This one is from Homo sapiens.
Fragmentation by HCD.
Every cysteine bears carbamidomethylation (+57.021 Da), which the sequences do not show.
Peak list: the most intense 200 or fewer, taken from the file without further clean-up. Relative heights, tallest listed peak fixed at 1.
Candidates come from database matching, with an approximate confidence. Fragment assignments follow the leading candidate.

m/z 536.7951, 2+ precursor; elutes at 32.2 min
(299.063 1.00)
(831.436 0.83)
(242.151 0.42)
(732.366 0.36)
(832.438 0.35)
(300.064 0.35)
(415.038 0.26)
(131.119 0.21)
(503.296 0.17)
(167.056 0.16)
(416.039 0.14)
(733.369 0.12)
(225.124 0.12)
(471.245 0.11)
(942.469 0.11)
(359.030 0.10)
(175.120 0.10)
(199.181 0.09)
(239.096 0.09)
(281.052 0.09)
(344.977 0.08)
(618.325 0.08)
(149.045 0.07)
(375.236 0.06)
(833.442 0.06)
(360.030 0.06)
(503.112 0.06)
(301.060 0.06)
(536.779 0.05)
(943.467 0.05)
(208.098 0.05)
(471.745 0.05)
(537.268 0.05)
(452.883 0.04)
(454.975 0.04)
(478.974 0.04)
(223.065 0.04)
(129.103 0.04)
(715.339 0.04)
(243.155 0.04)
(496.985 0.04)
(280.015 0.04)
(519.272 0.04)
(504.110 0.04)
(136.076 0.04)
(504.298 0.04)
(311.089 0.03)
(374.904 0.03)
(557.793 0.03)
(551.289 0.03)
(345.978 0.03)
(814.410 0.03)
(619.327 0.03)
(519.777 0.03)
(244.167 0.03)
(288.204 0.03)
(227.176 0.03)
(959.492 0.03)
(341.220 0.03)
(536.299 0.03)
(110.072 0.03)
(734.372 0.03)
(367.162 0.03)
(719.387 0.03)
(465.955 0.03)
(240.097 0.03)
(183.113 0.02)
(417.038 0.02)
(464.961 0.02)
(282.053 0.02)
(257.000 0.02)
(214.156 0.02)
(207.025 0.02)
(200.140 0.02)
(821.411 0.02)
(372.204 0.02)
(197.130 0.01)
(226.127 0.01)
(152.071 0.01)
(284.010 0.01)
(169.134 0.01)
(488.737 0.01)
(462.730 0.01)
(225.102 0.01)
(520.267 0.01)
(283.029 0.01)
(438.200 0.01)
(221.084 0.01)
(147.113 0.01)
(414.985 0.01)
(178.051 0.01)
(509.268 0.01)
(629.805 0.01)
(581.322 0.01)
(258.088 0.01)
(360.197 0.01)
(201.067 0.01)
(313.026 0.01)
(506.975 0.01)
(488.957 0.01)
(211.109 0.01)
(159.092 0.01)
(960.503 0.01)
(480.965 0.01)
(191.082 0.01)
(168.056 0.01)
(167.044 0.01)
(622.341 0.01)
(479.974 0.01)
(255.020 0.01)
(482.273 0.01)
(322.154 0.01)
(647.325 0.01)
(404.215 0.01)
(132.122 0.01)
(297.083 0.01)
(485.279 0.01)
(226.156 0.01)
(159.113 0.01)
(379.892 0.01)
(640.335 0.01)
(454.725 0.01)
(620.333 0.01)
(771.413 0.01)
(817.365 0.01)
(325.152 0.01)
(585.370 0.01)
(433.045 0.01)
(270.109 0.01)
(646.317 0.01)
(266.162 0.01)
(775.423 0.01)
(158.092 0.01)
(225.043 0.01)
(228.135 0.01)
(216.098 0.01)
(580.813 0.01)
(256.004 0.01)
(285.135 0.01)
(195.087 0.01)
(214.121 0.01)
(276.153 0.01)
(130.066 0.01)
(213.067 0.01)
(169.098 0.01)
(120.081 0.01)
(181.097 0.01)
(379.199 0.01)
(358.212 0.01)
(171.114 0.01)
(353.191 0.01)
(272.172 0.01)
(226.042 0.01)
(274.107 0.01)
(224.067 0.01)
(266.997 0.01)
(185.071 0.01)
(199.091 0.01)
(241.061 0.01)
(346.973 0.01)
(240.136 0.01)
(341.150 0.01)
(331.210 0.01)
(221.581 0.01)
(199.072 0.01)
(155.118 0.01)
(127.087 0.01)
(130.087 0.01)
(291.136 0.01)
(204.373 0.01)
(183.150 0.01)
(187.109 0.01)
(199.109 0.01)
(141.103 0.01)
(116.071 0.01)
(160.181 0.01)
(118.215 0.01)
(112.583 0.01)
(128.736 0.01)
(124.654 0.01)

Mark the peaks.
175.120,y1
288.204,y2
375.236,y3
503.296,y4
618.325,y5
732.366,y6
831.436,y7
959.492,y8
242.151,b2
341.220,b3
158.092,y1-NH3
358.212,y3-NH3
715.339,y6-NH3
814.410,y7-NH3
942.469,y8-NH3
471.245,y8-H2O²⁺
225.124,b2-NH3
214.156,a2
200.140,internal QV-CO
214.121,internal VN
216.098,internal QS
228.135,internal QV
226.127,b2-NH3 iso1
243.155,b2 iso1
471.745,y8-H2O²⁺ iso1
504.298,y4 iso1
619.327,y5 iso1
620.333,y5 iso2
733.369,y6 iso1
734.372,y6 iso2
832.438,y7 iso1
833.442,y7 iso2
943.467,y8-NH3 iso1
960.503,y8 iso1

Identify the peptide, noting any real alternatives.
LQVNDQSLR (0.99)

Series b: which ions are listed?
b2 and b3.